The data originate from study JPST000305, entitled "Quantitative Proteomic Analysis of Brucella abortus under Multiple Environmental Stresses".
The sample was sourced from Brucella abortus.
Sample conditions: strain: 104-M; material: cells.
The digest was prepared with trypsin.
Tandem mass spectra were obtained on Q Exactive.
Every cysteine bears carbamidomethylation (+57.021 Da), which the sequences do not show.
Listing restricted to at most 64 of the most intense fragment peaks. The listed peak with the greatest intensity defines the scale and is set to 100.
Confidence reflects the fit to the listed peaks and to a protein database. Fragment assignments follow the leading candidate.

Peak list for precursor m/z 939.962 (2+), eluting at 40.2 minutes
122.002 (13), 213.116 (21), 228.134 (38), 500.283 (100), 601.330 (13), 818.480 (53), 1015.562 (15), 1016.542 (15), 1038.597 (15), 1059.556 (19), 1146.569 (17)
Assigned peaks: 500.28: y4, 601.33: y5 +T, 1146.57: y10, 228.13: b2 +LN
Leading candidate: LNLSSM[+15.9949]ASDETLTPQQK, probability 0.90
PTMs: oxidation on M6
Monoisotopic mass: 1877.9041 Da
Cleavages seen: 4 of 16
Precursor neutral mass: 1877.909 Da
Stretches of unproven order: L1-N2, L3-A7, S8-L12, P14-K17